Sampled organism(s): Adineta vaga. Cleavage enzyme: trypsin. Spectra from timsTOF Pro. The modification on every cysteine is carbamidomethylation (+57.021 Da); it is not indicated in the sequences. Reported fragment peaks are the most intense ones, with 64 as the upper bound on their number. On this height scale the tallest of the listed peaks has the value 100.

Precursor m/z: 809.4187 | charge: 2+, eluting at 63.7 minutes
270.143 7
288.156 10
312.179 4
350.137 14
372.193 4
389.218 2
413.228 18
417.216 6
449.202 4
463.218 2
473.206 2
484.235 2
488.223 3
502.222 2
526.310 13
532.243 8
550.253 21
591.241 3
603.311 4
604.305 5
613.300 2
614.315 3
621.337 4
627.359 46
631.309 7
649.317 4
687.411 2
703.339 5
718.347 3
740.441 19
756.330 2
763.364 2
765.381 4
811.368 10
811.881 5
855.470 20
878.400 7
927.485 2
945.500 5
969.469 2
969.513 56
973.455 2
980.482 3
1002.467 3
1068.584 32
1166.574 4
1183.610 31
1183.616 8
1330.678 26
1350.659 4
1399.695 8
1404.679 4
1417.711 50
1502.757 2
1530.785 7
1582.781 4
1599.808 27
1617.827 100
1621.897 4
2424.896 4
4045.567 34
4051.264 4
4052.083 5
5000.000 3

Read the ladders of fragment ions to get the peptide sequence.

The precursor's neutral mass is 1616.823 Da, given m/z 809.4187 and charge 2+.

y series, C-terminal end first, starting from the mass of water plus a proton (19.018):
y2 312.179: +293.161 = possibly H + R
y3 413.228: +101.049 = T
y4 526.310: +113.082 = L/I
y5 627.359: +101.049 = T
y6 740.441: +113.082 = L/I
y7 855.470: +115.029 = D
y8 969.513: +114.043 = N
y9 1068.584: +99.071 = V
y10 1183.610: +115.026 = D
y11 1330.678: +147.068 = F
y12 1417.711: +87.033 = S
y13 1530.785: +113.074 = L/I
Last y ion to whole peptide (MH+): 87.05 = S

b series, N-terminal residue first, counted from a proton (1.007):
b? 288.156: +287.149 = possibly M + R
b? 550.253: +262.097 = possibly D + F, or M + M
b? 649.317: +99.064 = V
b? 763.364: +114.047 = N
b? 878.400: +115.036 = D

The steps fix SLSFDVNDLTLT<293.161>, where a mass stands for residues that they leave open. Read L as L or I.

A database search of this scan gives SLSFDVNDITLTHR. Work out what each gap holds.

HR weighs 293.160, for the gap of 293.161.
Its calculated mass is 1616.816 Da, and the precursor gives 1616.823.

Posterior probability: 99%
Matched peaks: 312.18 is y2, 413.23 is y3, 526.31 is y4, 627.36 is y5, 740.44 is y6, 855.47 is y7, 969.51 is y8, 1068.58 is y9, 1183.61 is y10, 1330.68 is y11, 1417.71 is y12, 1530.79 is y13, 288.16 is b3, 550.25 is b5, 649.32 is b6, 763.36 is b7, 878.40 is b8, 1166.57 is y10-NH3, 1399.70 is y12-H2O, 270.14 is b3-H2O, 417.22 is b4-H2O, 532.24 is b5-H2O, 631.31 is b6-H2O, 1617.83 is precursor, 350.14 is int SFD, 449.20 is int SFDV, 463.22 is int LSFD